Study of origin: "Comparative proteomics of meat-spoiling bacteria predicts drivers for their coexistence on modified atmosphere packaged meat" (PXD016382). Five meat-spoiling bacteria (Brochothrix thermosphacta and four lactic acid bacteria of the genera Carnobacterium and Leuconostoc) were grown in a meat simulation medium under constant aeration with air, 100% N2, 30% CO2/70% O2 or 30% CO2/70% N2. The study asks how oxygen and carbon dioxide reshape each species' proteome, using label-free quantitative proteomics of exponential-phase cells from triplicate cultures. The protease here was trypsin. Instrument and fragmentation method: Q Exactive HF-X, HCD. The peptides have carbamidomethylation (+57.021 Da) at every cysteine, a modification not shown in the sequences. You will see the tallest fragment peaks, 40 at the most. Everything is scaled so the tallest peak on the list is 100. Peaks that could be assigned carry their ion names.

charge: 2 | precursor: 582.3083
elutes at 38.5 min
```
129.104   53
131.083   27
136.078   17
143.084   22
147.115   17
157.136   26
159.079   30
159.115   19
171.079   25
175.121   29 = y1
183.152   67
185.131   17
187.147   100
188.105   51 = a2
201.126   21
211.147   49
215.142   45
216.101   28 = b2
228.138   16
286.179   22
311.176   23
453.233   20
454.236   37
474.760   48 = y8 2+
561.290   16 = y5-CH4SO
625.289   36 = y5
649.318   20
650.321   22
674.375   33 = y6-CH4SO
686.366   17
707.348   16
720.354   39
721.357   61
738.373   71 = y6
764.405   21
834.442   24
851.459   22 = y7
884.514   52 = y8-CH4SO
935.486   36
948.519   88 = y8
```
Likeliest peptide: NTPIIMM[Oxidation]TAR
Confidence in the match: 0.55
Next best: NTPIIM[Oxidation]MTAR [0.45]
Too few site-determining ions to place the modification firmly.
Neutral mass: 1162.602 Da